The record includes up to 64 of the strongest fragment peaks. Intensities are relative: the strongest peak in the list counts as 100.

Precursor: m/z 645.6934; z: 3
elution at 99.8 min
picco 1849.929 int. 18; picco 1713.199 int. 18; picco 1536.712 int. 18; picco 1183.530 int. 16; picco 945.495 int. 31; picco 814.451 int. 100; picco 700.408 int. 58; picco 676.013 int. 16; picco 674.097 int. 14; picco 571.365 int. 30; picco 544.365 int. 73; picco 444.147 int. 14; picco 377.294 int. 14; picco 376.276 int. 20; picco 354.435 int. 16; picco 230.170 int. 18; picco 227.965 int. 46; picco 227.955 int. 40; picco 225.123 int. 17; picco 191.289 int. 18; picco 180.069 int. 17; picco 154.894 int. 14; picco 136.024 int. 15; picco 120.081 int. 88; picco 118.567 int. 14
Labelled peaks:
376.276	y1 +K(tmt)
544.365	y3 +PA
571.365	b3 +(tmt)-DLL
700.408	b4 +E
814.451	b5 +N
945.495	b6 +M
120.081	immonium F
230.170	intact tag
Possible peptides: {"(tmt)-DLLENMFALDPAK(tmt)": "99%"}
Modified residues: a TMT 6/10/11-plex tag on the N-terminus and a TMT 6/10/11-plex tag on K13 | Monoisotopic mass: 1934.0589 Da | Precursor mass error: -0.3 ppm | Explained intensity: 56% | Cleavages seen: 6 of 12 | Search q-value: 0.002 | From protein: Serine/threonine-protein kinase PRP4 homolog (Prp4k, X2JAG8) | Residues: 883-895

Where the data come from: The biological source of the sample is Drosophila melanogaster. Conditions of this sample: material: embryos; time: 18-24 h after egg laying; extract: anti-HA immunoprecipitation; mixed conditions: BRWD3-HA IP and Oregon-R control IP, 3 replicates each. Digestion enzyme: trypsin. MS/MS on Orbitrap Fusion, fragmentation by HCD.